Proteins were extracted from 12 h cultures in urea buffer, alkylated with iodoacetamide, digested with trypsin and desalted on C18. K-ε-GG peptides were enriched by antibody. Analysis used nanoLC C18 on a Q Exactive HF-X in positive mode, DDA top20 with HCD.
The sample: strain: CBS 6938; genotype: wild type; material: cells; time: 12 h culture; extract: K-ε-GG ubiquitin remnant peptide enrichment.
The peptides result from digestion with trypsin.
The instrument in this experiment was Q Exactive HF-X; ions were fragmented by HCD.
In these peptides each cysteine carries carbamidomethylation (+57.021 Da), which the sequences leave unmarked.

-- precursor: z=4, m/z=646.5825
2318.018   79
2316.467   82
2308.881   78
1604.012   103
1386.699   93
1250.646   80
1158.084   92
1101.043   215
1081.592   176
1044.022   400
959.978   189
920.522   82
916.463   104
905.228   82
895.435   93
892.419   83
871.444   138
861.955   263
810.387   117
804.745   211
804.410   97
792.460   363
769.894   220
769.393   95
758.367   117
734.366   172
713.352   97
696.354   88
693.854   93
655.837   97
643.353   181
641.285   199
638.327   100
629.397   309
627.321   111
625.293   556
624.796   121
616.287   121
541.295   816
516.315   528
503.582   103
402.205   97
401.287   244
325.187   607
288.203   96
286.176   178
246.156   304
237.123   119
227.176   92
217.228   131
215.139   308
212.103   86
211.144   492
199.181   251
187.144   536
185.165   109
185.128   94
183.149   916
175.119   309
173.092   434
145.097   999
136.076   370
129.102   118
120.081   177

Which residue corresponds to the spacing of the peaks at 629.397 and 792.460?
gap=163.063; residue=tyrosine (Y); residue mass=163.063

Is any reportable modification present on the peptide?
None to report.

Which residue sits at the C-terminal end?
It is arginine (R).

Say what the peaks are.
y1 +R 175.119
y2 +I 288.203
y3 +L 401.287
y4 +D 516.315
y5 +L 629.397
y6 +Y 792.460
y7 +Q 920.522
y11 1386.699
y11 2+ 693.854
y15 2+ 916.463
y16 2+ +S 959.978
y18 2+ +PA 1044.022
y18 3+ 696.354
y19 2+ +N 1101.043
y19 3+ 734.366
y21 3+ +PI 804.410
b2 +TA 173.092
a2 145.097
internal PIN 325.187
immonium Y 136.076
y21 3+ M+1 804.745

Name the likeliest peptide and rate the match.
TAPINPASSTEKHEEAQYLDLIR
Confidence: very strong, 99%
Other contenders: none close

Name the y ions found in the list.
y1, y2, y3, y4, y5, y6, y7, y11, y15, y16, y18, y19 and y21.

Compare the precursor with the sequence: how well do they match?
From the calculated m/z, 646.5817, an error of +1.3 ppm follows.